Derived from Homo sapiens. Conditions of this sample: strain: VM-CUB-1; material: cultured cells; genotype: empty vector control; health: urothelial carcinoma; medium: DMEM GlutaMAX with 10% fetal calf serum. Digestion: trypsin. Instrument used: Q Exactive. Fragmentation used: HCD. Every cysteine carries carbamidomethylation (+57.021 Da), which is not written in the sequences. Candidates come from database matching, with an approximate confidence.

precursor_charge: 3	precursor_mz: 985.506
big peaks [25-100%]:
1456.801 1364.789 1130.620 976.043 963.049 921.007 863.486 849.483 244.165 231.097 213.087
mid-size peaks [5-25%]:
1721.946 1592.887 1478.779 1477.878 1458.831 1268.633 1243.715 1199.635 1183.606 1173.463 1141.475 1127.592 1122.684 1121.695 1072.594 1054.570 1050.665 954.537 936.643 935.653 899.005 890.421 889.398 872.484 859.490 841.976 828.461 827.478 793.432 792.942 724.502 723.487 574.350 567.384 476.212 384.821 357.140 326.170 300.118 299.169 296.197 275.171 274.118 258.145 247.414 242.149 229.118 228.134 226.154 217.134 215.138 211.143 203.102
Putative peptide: ETLPDSGFSANIEDINEADLVRPLLPK picked at isotope +1
Confidence: tentative, 60%
Alternative assignments: ETLPDSGFSAN[Deamidated]IEDINEADLVRPLLPK (speculative, 25%)
Species: Homo sapiens
Fragment annotation (first sequence): a2 at 203.102, b2-H2O at 213.087, y2-H2O at 226.154, b2 at 231.097, y2 at 244.165, int. ANI at 299.169, int. PDS at 300.118, b3-H2O at 326.170, int. PDSG at 357.140, y5 at 567.384, y6 at 723.487, y8 at 935.653, y9 at 1050.665, y10 at 1121.695, y20^2 at 1127.592, y22^2 at 1199.635, y12 at 1364.789, y13 at 1477.878, y14 at 1592.887, y15 at 1721.946